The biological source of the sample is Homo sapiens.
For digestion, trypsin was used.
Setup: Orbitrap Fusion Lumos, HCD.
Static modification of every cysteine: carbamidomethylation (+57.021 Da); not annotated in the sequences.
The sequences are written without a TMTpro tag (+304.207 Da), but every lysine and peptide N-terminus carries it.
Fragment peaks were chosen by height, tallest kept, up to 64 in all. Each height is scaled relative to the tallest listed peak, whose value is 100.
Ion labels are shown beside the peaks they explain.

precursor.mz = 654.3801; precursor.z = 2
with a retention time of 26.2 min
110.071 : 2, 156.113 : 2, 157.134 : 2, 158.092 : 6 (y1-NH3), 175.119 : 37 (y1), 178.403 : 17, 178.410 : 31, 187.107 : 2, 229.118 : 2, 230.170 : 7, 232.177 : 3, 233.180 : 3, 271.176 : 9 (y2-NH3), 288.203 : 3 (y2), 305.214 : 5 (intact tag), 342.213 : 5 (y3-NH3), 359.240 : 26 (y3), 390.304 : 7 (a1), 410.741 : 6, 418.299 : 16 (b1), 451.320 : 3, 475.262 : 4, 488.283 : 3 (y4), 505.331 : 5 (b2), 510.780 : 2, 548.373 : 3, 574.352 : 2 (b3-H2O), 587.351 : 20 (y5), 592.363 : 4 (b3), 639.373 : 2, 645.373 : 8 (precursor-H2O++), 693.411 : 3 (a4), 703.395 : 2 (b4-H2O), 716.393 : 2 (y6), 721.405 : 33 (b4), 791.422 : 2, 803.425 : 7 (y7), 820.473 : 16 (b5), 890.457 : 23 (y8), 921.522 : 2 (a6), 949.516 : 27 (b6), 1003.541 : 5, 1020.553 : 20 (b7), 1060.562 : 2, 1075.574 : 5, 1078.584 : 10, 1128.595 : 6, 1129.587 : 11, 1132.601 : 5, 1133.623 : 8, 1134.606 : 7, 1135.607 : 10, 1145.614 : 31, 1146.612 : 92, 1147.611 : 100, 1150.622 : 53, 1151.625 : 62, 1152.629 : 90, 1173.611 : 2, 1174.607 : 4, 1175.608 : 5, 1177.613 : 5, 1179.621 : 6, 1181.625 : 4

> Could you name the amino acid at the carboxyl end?
Arginine, R.

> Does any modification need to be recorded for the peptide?
No.

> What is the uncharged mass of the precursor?
1306.746 Da, obtained as 2 × (m/z − 1.00728).

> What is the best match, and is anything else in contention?
LSSEVEALR
Match probability: 0.99
Close rivals: none

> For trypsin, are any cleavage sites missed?
No missed sites.

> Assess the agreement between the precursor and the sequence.
The deviation from the calculated m/z of 654.3781 is +3.0 ppm.

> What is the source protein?
Desmoplakin (DSP, P15924), residues 1657 to 1665.